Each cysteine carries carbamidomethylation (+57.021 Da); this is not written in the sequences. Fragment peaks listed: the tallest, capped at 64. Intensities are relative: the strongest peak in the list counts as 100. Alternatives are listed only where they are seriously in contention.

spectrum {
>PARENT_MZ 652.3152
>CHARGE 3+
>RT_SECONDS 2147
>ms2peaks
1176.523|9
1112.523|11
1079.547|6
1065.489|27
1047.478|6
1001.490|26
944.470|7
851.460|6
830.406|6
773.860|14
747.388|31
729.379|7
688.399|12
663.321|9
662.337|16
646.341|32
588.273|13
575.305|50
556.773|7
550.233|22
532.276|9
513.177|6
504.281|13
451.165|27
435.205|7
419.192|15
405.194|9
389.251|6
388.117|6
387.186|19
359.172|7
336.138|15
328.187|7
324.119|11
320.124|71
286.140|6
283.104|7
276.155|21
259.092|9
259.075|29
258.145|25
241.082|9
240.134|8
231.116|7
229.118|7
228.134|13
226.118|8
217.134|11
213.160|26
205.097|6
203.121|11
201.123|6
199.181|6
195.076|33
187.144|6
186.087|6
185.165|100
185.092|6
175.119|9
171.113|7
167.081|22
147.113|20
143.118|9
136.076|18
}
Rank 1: VIDGFMVQGGGM(ox)TAGLEEK
Match confidence: 0.99
Alternatives: nothing close
PTMs: oxidation on M12
Elemental formula: C83H135N21O29S2
Calculated monoisotopic mass: 1953.9176 Da
Error: +3.2 ppm
Intensity explained: 69%
Bond coverage: 11 of 18
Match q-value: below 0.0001
Measured neutral mass: 1953.924 Da
Order taken from the database: V1-I2, G4-F5, V7-Q8, G9-M12, G15-L16
Peaks accounted for:
147.11 y1
276.16 y2
405.19 y3
575.31 y5
646.34 y6
747.39 y7
1065.49 y11
213.16 b2
328.19 b3
532.28 b5
663.32 b6
258.15 y2-H2O
387.19 y3-H2O
729.38 y7-H2O
944.47 y10-CH4SO
1001.49 y11-CH4SO
1047.48 y11-H2O
1176.52 y12-NH3
588.27 y12-H2O++
185.17 a2
504.28 a5
143.12 internal GL-CO
171.11 internal GL
186.09 internal QG
201.12 internal ID-CO
203.12 internal MV-CO
205.10 internal GF
228.13 internal VQ
229.12 internal ID
231.12 internal MV
241.08 internal EE-H2O
259.09 internal EE
286.14 internal IDG
320.12 internal DGF
336.14 internal GFM
359.17 internal MVQ
435.21 internal GFMV
451.17 internal DGFM

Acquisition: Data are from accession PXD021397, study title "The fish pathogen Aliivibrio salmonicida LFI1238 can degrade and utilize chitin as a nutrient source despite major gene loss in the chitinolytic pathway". The sample was taken from Aliivibrio salmonicida LFI1238. Sample details: strain: LFI1238; medium: minimal medium with 1% beta-chitin as sole carbon source; time: mid-exponential phase. The proteins underwent trypsin digestion. Peptides were fragmented with HCD and the spectra were recorded on Q Exactive.